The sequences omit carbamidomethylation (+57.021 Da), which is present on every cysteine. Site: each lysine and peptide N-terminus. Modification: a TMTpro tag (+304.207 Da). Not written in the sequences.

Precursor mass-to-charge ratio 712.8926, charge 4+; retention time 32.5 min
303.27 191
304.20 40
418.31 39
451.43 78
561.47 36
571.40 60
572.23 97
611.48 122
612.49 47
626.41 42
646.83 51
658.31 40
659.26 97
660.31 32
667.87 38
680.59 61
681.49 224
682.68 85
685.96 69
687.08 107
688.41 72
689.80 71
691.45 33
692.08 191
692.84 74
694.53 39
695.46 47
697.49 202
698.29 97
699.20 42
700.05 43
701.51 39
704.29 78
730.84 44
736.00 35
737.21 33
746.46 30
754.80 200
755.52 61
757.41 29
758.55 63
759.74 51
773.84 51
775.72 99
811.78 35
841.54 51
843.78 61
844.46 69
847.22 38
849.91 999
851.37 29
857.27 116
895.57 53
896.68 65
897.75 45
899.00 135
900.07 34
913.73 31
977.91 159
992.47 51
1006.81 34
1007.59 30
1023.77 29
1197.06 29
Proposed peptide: KQQQQEGNYLQHVQLDQR
Confidence: 0.99
Mods: only the fixed ones
Monoisotopic mass: 2847.5237 Da
Precursor mass error: +6.2 ppm
Share of listed intensity explained: 36%
Cleavages seen: 9 of 17
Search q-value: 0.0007
From protein: RanBP-type and C3HC4-type zinc finger-containing protein 1 (RBCK1, Q9BYM8)
Observed mass: 2847.541 Da
Fragment ions:
303.27 191 y2
304.20 40 ?
418.31 39 y3
451.43 78 ?
561.47 36 ?
571.40 60 ?
572.23 97 ?
611.48 122 ?
612.49 47 ?
626.41 42 ?
646.83 51 ?
658.31 40 ?
659.26 97 y5
660.31 32 y5 M+1
667.87 38 ?
680.59 61 ?
681.49 224 ?
682.68 85 ?
685.96 69 ?
687.08 107 ?
688.41 72 ?
689.80 71 ?
691.45 33 ?
692.08 191 ?
692.84 74 ?
694.53 39 ?
695.46 47 ?
697.49 202 ?
698.29 97 ?
699.20 42 ?
700.05 43 ?
701.51 39 ?
704.29 78 ?
730.84 44 ?
736.00 35 y12^2
737.21 33 ?
746.46 30 ?
754.80 200 ?
755.52 61 ?
757.41 29 ?
758.55 63 y6
759.74 51 ?
773.84 51 ?
775.72 99 b8^2
811.78 35 ?
841.54 51 ?
843.78 61 ?
844.46 69 ?
847.22 38 ?
849.91 999 b16^3
851.37 29 ?
857.27 116 b9^2
895.57 53 y7
896.68 65 ?
897.75 45 ?
899.00 135 ?
900.07 34 ?
913.73 31 b10^2
977.91 159 b11^2
992.47 51 ?
1006.81 34 ?
1007.59 30 ?
1023.77 29 ?
1197.06 29 ?

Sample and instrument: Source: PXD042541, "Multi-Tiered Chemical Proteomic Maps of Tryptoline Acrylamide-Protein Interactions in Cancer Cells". Sample from Homo sapiens. The sample: strain: Ramos; material: cells. Proteolysis was carried out with trypsin. Spectra were acquired by CID fragmentation. Expect fragment mass errors of up to 0.5 m/z.